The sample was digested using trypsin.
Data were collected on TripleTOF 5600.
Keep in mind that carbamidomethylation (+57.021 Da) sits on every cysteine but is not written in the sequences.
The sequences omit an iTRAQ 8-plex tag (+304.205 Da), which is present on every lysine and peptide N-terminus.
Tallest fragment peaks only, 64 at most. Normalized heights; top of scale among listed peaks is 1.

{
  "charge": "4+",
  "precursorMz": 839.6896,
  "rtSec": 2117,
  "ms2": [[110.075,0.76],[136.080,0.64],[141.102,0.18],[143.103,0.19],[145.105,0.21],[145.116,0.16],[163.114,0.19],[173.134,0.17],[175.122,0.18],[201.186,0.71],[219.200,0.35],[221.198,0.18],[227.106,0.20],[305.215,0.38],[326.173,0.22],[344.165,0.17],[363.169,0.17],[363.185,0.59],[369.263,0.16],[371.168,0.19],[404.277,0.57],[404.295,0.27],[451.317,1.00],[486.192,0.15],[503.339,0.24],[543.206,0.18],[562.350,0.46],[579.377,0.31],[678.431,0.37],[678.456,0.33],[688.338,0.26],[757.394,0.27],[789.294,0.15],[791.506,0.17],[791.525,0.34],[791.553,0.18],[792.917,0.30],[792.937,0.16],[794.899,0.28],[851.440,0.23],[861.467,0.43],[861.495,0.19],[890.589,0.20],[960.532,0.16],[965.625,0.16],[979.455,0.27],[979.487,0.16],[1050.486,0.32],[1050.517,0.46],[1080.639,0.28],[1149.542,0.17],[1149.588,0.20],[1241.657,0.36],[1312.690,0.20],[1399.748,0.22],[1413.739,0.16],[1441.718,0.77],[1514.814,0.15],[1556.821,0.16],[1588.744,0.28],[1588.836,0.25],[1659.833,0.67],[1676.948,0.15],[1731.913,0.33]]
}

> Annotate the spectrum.
404.277 b1, 451.317 y1, 503.339 b2, 543.206 int(PSADDG), 562.350 y2-17, 579.377 y2, 678.456 y3, 791.525 y4, 794.899 b12(2+), 861.467 b5, 890.589 y5, 960.532 b6, 1241.657 b9, 1312.690 b10, 1413.739 a11, 1441.718 b11, 1588.836 b12, 1659.833 b13

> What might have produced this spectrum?
VVGWDVSHGAEFAPSADDGYTVIVQK
Confidence: confident, 99%

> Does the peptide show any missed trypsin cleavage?
No site was missed.

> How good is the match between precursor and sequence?
The expected m/z is 839.6909, making the error -1.6 ppm.

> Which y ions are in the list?
y1, y2, y3, y4 and y5.